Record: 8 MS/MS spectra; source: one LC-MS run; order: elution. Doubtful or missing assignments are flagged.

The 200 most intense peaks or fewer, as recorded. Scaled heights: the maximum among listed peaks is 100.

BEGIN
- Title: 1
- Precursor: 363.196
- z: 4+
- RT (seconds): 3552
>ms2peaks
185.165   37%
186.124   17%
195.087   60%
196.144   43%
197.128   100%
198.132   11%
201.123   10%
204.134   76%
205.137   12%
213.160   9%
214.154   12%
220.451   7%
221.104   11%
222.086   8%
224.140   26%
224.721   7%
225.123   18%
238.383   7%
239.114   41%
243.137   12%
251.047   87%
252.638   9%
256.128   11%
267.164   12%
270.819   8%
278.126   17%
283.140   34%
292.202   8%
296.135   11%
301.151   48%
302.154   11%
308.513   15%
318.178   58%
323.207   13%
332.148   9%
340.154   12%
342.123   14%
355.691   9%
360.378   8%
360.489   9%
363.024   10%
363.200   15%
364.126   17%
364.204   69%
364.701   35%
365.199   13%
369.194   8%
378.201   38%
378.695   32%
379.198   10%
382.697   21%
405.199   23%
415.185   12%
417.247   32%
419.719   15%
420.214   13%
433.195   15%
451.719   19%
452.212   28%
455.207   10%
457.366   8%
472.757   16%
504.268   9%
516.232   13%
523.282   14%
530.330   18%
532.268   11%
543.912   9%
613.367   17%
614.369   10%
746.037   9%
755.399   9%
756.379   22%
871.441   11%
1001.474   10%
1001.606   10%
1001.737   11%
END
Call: QLVTHGHM(ox)LVNGK
Reliability: 90%
Explained peaks: 204.134 y2, 318.178 y3, 301.151 y3-NH3, 378.201 b10(3+), 378.695 b7-NH3(2+), 417.247 y4, 452.212 b8-NH3(2+), 224.140 b2-H2O, 756.379 b7-NH3, 451.719 b8-H2O(2+), 225.123 b2-NH3, 530.330 y5, 613.367 y6-CH4SO, 278.126 THG-H2O internal, 186.124 y2-H2O, 433.195 THGH internal, 342.123 GHM(ox) internal, 323.207 b3-H2O, 214.154 a2, 205.137 y2 iso1, 302.154 y3-NH3 iso1, 871.441 y8, 296.135 THG internal, 614.369 y6-CH4SO iso1, 379.198 b7-NH3(2+) iso1, 455.207 GHM(ox)L internal, 332.148 HGH internal, 755.399 b7-H2O

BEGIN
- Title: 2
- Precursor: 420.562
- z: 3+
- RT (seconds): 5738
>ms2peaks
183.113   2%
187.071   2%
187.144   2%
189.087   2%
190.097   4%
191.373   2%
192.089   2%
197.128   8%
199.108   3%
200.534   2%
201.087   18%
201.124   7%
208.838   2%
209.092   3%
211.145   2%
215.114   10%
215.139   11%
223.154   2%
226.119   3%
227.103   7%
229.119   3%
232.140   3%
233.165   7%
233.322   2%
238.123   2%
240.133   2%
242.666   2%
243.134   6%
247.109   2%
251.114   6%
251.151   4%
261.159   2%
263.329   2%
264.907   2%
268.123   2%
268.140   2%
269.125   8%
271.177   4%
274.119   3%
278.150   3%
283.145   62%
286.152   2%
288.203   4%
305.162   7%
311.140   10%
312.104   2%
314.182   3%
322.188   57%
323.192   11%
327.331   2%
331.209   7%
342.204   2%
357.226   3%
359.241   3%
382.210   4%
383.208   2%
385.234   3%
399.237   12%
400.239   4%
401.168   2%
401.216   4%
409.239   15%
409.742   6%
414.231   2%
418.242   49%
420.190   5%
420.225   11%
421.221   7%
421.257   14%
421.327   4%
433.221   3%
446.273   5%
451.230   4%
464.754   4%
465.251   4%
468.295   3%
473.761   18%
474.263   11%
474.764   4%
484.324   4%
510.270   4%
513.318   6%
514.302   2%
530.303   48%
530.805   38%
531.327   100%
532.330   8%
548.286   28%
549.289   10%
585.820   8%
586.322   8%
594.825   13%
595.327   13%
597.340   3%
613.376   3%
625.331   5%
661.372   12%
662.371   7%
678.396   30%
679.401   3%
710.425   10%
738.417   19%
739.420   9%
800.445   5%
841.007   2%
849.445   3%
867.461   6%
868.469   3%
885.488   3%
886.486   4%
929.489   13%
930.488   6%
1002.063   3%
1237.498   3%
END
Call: AEIERLPEFR
Reliability: 99%
Explained peaks: 322.188 y2, 530.303 y8(2+), 530.805 y8(2+) iso1, 548.286 y4, 201.087 b2, 473.761 y7(2+), 409.239 y6(2+), 594.825 y9(2+), 929.489 y7-NH3, 595.327 y9(2+) iso1, 399.237 IER internal, 661.372 y5, 323.192 y2 iso1, 474.263 y7(2+) iso1, 549.289 y4 iso1, 586.322 y9-H2O(2+) iso1, 585.820 y9-H2O(2+), 305.162 y2-NH3, 662.371 y5 iso1, 930.488 y7-NH3 iso1, 409.742 y6(2+) iso1, 800.445 y6-NH3, 474.764 y7(2+) iso2, 465.251 y7-NH3(2+), 451.230 y3, 464.754 y7-H2O(2+), 400.239 IER internal iso1, 433.221 y3-H2O, 226.119 y3(2+)
Further peaks fit a co-eluting peptide: YFLSVGR/2 at m/z 421.23, with 232.140 y2, 311.140 b2, 331.209 y3, 418.242 y4, 531.327 y5, 678.396 y6

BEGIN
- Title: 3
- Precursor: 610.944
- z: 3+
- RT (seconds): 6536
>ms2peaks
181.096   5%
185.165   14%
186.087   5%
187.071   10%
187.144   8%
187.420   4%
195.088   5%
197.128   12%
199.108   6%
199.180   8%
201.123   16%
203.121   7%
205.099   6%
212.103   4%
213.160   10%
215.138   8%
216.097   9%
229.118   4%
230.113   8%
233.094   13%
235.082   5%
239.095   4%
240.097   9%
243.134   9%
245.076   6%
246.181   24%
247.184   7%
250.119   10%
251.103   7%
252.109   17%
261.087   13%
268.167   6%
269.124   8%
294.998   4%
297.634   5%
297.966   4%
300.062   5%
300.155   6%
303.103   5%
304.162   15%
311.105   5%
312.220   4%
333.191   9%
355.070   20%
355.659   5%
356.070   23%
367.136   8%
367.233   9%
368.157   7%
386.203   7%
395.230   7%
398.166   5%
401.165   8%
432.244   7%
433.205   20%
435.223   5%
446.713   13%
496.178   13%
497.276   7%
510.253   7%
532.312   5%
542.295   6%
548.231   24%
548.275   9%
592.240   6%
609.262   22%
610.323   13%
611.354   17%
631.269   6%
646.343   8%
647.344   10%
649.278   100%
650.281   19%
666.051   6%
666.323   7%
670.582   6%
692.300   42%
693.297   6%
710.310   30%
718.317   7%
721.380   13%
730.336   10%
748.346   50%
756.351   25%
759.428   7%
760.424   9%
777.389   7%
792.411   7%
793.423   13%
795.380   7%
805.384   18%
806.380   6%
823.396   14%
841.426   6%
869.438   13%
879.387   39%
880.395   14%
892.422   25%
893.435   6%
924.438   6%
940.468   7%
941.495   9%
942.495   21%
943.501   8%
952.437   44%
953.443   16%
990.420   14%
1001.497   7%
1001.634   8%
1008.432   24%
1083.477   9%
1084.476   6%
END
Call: NHDELTLEMVTDEER
Reliability: 99%
Explained peaks: 649.278 y5, 748.346 y6, 952.437 b8, 692.300 b6-H2O, 879.387 y7, 710.310 b6, 548.231 y4, 1008.432 y8, 609.262 b5, 433.205 y3, 650.281 y5 iso1, 805.384 b7-H2O, 252.109 b2, 201.123 VT internal, 953.443 b8 iso1, 304.162 y2, 823.396 b7, 990.420 y8-H2O, 880.395 y7 iso1, 496.178 b4, 197.128 LT-H2O internal, 730.336 y6-H2O, 1083.477 b9, 243.134 EL internal, 367.136 b3, 215.138 LT internal, 187.144 LT-CO internal, 245.076 DE internal, 1084.476 b9 iso1, 924.438 a8, 631.269 y5-H2O, 592.240 b5-NH3, 355.659 b6(2+), 235.082 b2-NH3

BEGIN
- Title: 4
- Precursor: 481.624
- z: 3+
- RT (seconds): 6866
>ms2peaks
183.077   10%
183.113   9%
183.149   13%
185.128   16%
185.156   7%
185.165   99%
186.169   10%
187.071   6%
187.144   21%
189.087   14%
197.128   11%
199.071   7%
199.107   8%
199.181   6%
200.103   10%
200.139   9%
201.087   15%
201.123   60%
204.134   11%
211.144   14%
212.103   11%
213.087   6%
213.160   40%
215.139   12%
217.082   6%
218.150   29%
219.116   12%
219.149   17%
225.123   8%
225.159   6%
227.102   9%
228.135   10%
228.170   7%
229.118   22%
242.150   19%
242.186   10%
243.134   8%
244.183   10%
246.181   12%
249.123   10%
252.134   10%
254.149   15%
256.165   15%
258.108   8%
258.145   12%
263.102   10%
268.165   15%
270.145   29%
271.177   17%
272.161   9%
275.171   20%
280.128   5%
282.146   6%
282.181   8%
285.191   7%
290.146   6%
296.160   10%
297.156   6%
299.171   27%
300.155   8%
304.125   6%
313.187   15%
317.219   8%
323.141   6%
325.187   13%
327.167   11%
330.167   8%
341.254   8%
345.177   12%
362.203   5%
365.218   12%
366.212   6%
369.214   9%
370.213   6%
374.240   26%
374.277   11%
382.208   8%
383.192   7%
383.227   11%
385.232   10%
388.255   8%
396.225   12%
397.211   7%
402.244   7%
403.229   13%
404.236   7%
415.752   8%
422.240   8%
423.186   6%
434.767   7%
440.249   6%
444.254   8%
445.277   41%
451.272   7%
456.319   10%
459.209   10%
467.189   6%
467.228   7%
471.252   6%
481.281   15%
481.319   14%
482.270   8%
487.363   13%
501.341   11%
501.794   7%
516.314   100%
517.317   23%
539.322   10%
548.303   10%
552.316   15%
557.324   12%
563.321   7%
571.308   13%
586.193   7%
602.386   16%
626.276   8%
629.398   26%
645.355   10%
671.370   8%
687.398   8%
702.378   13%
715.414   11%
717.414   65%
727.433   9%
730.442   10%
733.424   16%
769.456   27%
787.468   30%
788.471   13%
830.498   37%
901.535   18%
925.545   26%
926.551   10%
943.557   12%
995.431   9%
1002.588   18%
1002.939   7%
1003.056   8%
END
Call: LVSTVGVGTIAAGVAK
Reliability: 99%
Explained peaks: 516.314 y6, 185.165 a2, 201.123 y2-NH3, 445.277 y5, 213.160 b2, 787.468 y9, 218.150 y2, 769.456 y9-H2O, 299.171 AAGV internal, 374.240 y4, 629.398 y7, 925.545 y11-H2O, 517.317 y6 iso1, 313.187 VGVG internal, 256.165 VGV internal, 254.149 GTI-H2O internal, 788.471 y9 iso1, 345.177 STVG internal, 943.557 y11, 557.324 b6, 258.145 TVG internal, 383.227 b4-H2O, 200.103 AAG internal, 539.322 b6-H2O, 228.135 AGV internal, 730.442 y8, 385.232 y9-H2O(2+), 926.551 y11-H2O iso1, 186.169 a2 iso1, 200.139 y2-H2O, 272.161 GTI internal, 317.219 y3, 282.181 b3-H2O, 434.767 y10-H2O(2+)
Further peaks fit a co-eluting peptide: EALQTAIDDLKVK/3 at m/z 481.94, with 201.087 b2, 246.181 y2, 374.277 y3, 487.363 y4, 602.386 y5, 717.414 y6, 830.498 y7, 901.535 y8, 1002.588 y9

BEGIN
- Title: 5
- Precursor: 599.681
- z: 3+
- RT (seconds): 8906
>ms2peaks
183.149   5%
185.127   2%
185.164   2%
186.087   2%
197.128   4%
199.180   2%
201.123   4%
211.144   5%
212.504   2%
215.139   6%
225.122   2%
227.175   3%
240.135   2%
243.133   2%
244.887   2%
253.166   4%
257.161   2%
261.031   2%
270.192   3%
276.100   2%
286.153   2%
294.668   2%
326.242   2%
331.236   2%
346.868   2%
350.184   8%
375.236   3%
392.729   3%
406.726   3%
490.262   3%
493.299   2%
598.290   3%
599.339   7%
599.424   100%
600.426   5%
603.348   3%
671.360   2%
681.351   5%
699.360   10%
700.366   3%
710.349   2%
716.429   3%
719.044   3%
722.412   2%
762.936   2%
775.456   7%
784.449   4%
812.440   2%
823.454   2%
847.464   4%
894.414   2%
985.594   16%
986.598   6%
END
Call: LRPGM(ox)QIPLSELVTVK
Reliability: 90%
Explained peaks: 985.594 y9, 699.360 b6, 350.184 b6(2+), 775.456 y7, 986.598 y9 iso1, 215.139 y4-NH3(2+), 183.149 IP-CO internal, 211.144 IP internal, 681.351 b6-H2O, 253.166 b2-NH3, 201.123 LS internal, 784.449 a7, 700.366 b6 iso1, 406.726 b7(2+), 270.192 b2, 812.440 b7, 493.299 y9(2+), 243.133 EL internal, 225.122 EL-H2O internal, 286.153 b5(2+), 276.100 M(ox)Q internal

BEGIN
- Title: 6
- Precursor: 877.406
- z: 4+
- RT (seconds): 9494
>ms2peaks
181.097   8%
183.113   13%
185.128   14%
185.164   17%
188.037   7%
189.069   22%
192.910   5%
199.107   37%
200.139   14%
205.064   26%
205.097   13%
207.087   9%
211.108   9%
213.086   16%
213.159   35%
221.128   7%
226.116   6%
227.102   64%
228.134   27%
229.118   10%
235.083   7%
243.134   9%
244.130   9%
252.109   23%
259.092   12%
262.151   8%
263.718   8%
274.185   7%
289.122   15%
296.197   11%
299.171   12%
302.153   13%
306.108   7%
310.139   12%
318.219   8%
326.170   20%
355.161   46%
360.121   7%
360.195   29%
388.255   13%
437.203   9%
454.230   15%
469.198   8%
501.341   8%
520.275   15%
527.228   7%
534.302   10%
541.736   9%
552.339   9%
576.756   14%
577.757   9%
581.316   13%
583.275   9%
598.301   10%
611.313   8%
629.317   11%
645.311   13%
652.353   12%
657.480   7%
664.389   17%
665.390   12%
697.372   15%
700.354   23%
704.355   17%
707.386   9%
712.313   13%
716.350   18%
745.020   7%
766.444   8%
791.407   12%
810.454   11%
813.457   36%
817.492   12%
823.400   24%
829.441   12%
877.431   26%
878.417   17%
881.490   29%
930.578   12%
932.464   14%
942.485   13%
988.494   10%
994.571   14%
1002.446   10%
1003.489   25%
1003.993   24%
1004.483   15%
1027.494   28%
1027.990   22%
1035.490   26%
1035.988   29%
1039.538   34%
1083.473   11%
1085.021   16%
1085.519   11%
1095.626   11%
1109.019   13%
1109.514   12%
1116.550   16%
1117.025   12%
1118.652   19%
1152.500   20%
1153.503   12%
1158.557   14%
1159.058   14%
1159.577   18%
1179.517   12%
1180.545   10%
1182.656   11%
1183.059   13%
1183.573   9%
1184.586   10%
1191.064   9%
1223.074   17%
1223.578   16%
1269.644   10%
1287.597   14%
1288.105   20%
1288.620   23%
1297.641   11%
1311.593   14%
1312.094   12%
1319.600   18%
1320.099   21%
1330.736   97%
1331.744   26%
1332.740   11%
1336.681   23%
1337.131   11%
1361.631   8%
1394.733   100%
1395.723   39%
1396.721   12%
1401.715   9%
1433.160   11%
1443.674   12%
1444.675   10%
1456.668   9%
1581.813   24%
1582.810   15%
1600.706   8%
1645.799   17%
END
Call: GMLNPEQVEEFYPELRDPDMESAIAM(ox)VHSR
Reliability: 90%
Explained peaks: 1035.988 y18(2+) iso1, 1035.490 y18(2+), 1003.489 y18-CH4SO(2+), 1003.993 y18-CH4SO(2+) iso1, 189.069 b2, 1320.099 y22(2+) iso1, 1288.105 y22-CH4SO(2+) iso1, 716.350 y6, 1319.600 y22(2+), 1085.021 y19-CH4SO(2+), 1116.550 y10, 1287.597 y22-CH4SO(2+), 302.153 b3, 581.316 y5-CH4SO, 645.311 y5, 1117.025 y19(2+), 652.353 y6-CH4SO, 829.441 y7, 1085.519 y19-CH4SO(2+) iso1, 1433.160 y24(2+), 262.151 y2, 745.020 y19(3+)

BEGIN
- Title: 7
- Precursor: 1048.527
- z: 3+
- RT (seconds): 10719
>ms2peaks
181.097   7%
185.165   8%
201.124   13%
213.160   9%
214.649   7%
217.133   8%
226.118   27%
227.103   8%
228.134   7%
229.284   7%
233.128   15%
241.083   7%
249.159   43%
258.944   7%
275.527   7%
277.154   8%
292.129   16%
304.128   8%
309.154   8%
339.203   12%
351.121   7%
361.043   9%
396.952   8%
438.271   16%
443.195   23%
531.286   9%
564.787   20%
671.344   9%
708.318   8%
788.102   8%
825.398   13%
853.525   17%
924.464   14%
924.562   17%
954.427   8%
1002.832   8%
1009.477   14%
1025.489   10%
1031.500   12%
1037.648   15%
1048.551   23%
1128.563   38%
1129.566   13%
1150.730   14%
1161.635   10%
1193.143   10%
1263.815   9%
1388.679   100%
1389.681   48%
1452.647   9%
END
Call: EEEPQIVVPMVDIYIPYPGATAAEVQER
Reliability: 60%
Explained peaks: 1388.679 y13, 1389.681 y13 iso1, 1128.563 y11, 226.118 PGA internal, 443.195 PMVD internal, 564.787 y11(2+), 438.271 PQIV internal, 924.464 b8, 1129.566 y11 iso1, 825.398 b7, 1031.500 y10, 339.203 PQI internal, 531.286 y4, 708.318 b6-H2O, 241.083 b2-H2O

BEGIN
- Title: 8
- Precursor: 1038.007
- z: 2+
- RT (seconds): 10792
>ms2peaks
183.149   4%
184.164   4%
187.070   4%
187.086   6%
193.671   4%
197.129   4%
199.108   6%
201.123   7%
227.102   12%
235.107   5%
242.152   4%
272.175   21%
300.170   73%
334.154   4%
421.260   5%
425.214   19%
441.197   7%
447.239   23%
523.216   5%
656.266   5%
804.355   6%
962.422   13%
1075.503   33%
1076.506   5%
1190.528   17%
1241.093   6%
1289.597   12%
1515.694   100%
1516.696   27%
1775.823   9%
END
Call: LWFLPEVDLSATYDYSR
Reliability: 99%
Explained peaks: 1515.694 y13, 300.170 b2, 1075.503 y9, 1516.696 y13 iso1, 447.239 b3, 272.175 a2, 425.214 y3, 1190.528 y10, 962.422 y8, 1289.597 y11, 227.102 PE internal, 201.123 LS internal, 441.197 PEVD internal, 804.355 y6, 199.108 PE-CO internal, 1076.506 y9 iso1, 523.216 y4-NH3, 334.154 WF internal

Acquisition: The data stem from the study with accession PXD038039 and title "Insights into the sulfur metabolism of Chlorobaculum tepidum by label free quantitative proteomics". Source organism: Chlorobaculum tepidum TLS. Experimental condition: material: whole cell lysate; time: 20 hours post incubation. The digesting enzyme was trypsin. Peptides were fragmented with HCD.